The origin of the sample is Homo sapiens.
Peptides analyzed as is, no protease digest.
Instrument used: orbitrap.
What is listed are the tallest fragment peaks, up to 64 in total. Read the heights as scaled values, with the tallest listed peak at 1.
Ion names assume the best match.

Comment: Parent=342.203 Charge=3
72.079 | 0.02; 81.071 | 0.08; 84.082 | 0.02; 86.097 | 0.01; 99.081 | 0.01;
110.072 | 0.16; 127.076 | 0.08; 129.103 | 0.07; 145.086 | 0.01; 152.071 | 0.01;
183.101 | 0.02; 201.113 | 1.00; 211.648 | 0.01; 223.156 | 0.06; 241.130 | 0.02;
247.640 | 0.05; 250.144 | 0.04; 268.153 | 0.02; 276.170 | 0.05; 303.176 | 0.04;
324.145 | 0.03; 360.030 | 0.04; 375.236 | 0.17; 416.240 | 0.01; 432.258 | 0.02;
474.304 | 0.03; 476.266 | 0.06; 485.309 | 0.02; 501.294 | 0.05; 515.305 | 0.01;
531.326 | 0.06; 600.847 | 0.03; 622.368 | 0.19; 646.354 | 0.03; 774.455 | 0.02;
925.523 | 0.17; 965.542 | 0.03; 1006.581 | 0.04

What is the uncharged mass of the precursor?
1023.587 Da [(m/z − 1.00728) × 3].

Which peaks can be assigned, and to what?
84.082 [imm K-NH3]; 86.097 [imm L/I]; 110.072 [imm H]; 223.156 [a(2)]; 247.640 [b(4) 2+]; 375.236 [y(3)]; 474.304 [y(4)]; 476.266 [b(4)-H2O]; 531.326 [y(5)]; 646.354 [y(6)]; 774.455 [y(7)]

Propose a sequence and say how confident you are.
HIKDGVTRV
Match probability: 0.99

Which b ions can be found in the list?
b4.

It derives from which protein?
Kinesin-like protein KIF1C (KIF1C, O43896), residues 517 to 525.

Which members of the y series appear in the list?
y3, y4, y5, y6 and y7.